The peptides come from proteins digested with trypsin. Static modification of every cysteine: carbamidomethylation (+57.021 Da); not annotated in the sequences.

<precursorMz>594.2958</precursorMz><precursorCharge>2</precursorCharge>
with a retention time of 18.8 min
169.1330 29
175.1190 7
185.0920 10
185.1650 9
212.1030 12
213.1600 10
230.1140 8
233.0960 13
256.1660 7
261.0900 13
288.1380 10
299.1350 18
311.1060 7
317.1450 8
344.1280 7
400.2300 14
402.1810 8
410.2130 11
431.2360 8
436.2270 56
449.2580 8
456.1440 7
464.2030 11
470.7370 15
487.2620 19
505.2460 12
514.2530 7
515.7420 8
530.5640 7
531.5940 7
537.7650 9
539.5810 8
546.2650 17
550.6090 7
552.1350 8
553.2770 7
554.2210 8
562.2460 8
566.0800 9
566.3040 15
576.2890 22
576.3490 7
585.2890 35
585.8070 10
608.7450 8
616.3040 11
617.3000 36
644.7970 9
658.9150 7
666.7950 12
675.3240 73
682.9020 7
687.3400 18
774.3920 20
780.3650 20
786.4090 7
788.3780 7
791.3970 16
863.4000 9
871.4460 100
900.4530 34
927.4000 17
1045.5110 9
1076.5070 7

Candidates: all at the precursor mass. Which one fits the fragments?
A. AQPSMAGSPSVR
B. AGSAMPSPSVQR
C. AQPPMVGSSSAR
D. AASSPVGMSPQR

Candidate D.

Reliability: 0.99
Peaks accounted for: 175.1190 y1, 185.0920 internal SP, 212.1030 b3-18, 230.1140 b3, 288.1380 internal VGM, 299.1350 b4-18, 317.1450 b4, 400.2300 y3, 436.2270 y8(2+), 470.7370 y9-18(2+), 487.2620 y4, 514.2530 y10-18(2+), 585.2890 p-18(2+), 675.3240 y6, 774.3920 y7, 871.4460 y8, 1045.5110 y10